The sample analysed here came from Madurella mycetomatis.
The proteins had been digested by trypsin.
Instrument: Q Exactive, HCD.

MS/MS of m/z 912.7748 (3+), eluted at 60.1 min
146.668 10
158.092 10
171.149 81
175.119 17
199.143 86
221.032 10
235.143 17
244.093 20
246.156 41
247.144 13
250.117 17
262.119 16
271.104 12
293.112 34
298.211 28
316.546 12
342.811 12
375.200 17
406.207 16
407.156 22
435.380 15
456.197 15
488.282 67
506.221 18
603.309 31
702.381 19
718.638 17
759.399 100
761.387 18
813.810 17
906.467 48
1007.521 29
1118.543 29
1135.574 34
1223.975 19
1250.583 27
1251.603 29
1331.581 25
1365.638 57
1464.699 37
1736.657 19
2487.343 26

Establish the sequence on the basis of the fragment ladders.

Precursor: m/z 912.7748; charge: 3+; neutral mass: 2735.303 Da.

y ladder (C-terminus first), start = water + proton (19.018):
y1 175.119: +156.101 = R
y2 246.156: +71.037 = A
y3 375.200: +129.044 = E
y4 488.282: +113.082 = L/I
y5 603.309: +115.027 = D
y6 702.381: +99.072 = V
y7 759.399: +57.018 = G
y8 906.467: +147.068 = F
y9 1007.521: +101.054 = T
y10 1135.574: +128.053 = Q
y11 1250.583: +115.009 = D
The gap from the last y ion to the whole peptide (MH+) is 1485.73, which corresponds to a stretch that the mass alone does not identify

b ladder, read from the N-terminal end, beginning with a proton (1.007):
b2 199.143: +198.136 = possibly V + V
b3 298.211: +99.068 = V

The complement of y 1250.583 lies 1188.52 from b 298.211: a stretch that the mass alone does not identify

What the steps support is {198.136}V{1188.52}DQTFGVDLEAR; they leave the rest open. L stands for leucine or isoleucine, which have the same mass.

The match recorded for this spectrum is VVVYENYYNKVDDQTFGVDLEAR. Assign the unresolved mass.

198.136: VV, 198.137 by calculation
1188.52: YENYYNKVD, 1188.509 by calculation
The whole peptide comes to 2735.308 Da, against 2735.303 measured.

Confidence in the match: 0.99
Ion assignments: 158.092: y1-NH3 | 171.149: a2 | 175.119: y1 | 199.143: b2 | 244.093: internal EN | 246.156: y2 | 293.112: internal YE | 298.211: b3 | 375.200: y3 | 406.207: internal YNK | 407.156: internal YEN | 488.282: y4 | 506.221: internal VYEN | 603.309: y5 | 702.381: y6 | 759.399: y7 | 906.467: y8 | 1007.521: y9 | 1118.543: y10-NH3 | 1135.574: y10 | 1250.583: y11 | 1365.638: y12 | 1464.699: y13